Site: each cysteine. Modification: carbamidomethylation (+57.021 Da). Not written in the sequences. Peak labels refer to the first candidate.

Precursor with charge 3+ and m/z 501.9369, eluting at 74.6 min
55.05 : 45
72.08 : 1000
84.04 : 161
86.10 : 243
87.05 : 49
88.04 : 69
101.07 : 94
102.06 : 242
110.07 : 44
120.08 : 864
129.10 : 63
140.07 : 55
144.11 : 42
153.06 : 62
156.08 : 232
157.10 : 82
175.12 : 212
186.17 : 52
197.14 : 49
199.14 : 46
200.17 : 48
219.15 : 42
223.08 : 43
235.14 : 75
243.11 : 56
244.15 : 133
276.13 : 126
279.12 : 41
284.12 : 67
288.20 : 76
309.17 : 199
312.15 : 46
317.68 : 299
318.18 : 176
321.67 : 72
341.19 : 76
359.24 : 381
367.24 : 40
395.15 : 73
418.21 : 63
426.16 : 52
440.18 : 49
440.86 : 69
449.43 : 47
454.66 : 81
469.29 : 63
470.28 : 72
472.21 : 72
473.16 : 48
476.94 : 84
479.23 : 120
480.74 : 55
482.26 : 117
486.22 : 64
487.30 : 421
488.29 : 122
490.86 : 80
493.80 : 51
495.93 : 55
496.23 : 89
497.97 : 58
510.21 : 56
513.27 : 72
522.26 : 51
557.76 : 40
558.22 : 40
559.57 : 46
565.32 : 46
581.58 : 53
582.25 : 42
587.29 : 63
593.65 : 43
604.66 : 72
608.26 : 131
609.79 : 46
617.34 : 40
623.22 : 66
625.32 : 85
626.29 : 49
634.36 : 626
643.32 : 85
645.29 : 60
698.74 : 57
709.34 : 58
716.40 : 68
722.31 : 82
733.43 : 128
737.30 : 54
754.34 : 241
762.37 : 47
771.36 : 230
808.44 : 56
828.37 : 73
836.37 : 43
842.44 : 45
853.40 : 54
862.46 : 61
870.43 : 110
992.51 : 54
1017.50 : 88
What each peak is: y1 175.12, y2 288.20, y3 359.24, y4 487.30, y4++ 244.15, y5 634.36, y5++ 317.68, y6 733.43, y7 862.46, y10++ 617.34, b2 157.10, b5 513.27, b6++ 321.67, b7 771.36, b8 870.43, b9 1017.50, y4-H2O 469.29, y5-NH3++ 309.17, y6-NH3 716.40, b7-NH3 754.34, b8-NH3 853.40, a2 129.10, a8 842.44, precursor-H2O+++ 495.93, internal-GNA 243.11, internal-FQ 276.13, immonium V 72.08, immonium E-H2O 84.04, immonium L/I 86.10, immonium N 87.05, immonium Q 101.07, immonium E 102.06, immonium F 120.08
Peptide call: VGNAK(+43.01)EEVFQALR (confidence 45%); or (+43.01)-VGNAKEEVFQALR (confidence 25%); or another sequence or form (confidence 30%)

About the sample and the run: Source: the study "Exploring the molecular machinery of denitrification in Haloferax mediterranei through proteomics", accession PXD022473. The material is from Haloferax mediterranei ATCC 33500. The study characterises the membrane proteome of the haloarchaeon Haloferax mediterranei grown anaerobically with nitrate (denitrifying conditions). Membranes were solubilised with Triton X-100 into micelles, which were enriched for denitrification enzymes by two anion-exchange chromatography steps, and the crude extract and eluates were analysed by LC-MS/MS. Protease used: trypsin. Fragmented by CID.